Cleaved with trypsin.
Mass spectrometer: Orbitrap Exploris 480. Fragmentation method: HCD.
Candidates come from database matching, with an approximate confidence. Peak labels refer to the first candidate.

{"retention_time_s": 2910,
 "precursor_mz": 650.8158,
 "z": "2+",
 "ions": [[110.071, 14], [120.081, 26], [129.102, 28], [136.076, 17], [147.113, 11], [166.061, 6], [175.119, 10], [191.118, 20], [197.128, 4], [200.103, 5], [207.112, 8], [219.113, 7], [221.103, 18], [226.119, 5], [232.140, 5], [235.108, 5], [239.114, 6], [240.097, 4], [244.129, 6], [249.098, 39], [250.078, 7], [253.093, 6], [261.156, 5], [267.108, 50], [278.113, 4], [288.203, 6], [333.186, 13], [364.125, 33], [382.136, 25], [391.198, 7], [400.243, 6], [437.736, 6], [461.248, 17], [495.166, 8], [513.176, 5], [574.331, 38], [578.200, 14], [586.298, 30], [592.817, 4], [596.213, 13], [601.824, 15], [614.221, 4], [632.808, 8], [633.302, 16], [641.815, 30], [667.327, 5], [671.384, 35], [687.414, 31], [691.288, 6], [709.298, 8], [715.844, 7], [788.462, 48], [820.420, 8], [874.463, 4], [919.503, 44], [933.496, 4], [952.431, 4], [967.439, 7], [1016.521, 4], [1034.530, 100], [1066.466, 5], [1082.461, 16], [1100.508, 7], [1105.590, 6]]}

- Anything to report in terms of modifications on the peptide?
  None to report.

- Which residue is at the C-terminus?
  It is arginine (R).

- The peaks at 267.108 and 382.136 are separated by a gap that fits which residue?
  The step is 115.028; aspartate (D) has residue mass 115.027 and matches it.

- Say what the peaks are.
  y1 +R 175.12, y2 +G 232.14, y3 +T 333.19, y4 +Q 461.25, y5 +L 574.33, y6 +I 687.41, y7 +T 788.46, y8 +M 919.50, y9 +D 1034.53, y10^2 +H 586.30, b2 +EH 267.11, b3 +D 382.14, b4 +M 513.18, b5 +T 614.22, y9-H2O 1016.52, b2-H2O 249.10, b3-H2O 364.13, b4-H2O 495.17, b5-H2O 596.21, b6-H2O 709.30, a2 239.11, p-H2O^2 641.82, int. HD 253.09, imm. H 110.07

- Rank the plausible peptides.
  EHDMTILQTGR - highly likely, 90%

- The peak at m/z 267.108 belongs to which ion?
  Assignment for m/z 267.108: b2, i.e. the first 2 residues (EH), charge 1+.

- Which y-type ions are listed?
  y1, y2, y3, y4, y5, y6, y7, y8, y9 and y10.

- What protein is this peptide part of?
  chorismate mutase (aroF_2, A0A6N2XJQ2, Bacteroides intestinalis), residues 302 to 312; number of other genes with the same peptide: 4.